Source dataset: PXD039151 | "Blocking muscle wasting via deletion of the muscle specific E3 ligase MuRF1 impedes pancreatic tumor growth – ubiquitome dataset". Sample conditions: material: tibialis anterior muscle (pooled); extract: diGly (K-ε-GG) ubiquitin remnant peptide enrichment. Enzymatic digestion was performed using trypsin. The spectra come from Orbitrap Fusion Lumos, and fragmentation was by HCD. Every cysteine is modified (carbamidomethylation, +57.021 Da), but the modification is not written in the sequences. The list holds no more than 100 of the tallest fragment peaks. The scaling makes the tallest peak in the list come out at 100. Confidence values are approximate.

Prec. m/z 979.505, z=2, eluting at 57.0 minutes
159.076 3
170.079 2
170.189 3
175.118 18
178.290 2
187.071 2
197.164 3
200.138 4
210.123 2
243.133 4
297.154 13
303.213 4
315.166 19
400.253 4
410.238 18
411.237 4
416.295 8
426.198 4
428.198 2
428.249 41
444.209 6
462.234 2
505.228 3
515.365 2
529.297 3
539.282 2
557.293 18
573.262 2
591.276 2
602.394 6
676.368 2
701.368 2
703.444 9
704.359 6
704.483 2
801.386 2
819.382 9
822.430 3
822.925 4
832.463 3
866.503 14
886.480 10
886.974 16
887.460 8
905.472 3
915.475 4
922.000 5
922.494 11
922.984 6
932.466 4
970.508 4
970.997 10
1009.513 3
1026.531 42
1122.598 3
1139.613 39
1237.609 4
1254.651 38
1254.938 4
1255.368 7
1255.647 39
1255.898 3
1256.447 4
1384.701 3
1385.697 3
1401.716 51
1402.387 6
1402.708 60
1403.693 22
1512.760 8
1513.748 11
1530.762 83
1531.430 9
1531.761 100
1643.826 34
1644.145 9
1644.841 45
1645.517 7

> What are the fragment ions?
y12 13C	1531.761
y12	1530.762
y11 13C	1402.708
y11	1401.716
y13 13C	1644.841
y8	1026.531
b4	428.249
y9	1139.613
y10 13C	1255.647
y10	1254.651
y13	1643.826
b3	315.166
b5	557.293
y1	175.118
b4-H2O	410.238
y14++ 13C	886.974
y7	866.503
b3-H2O	297.154
y12-NH3	1513.748
y14++	886.480
precursor-NH3++	970.997
y6	703.444
b7	819.382
y3	416.295
y12-H2O	1512.760
b6	704.359
y5	602.394
y15++	922.000
y2	303.213
y13++ 13C	822.925
int(AK)	200.138
a4	400.253
precursor-H2O++	970.508
y10-NH3	1237.609
b8	932.466
int(IE)	243.133
y8-NH3	1009.513
y11-NH3 13C	1385.697
y11-NH3	1384.701
a2	159.076
y9-NH3	1122.598
y13++	822.430
int(IEFD)	505.228
a5	529.297
b2	187.071
b7-H2O	801.386
b5-H2O	539.282
y11++	701.368
y4	515.365
a6	676.368

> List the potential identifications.
DAKIEFDICYTSVLKR (99%)

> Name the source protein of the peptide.
Phosphoglycerate mutase 2 (Pgam2, O70250), residues 47 to 62.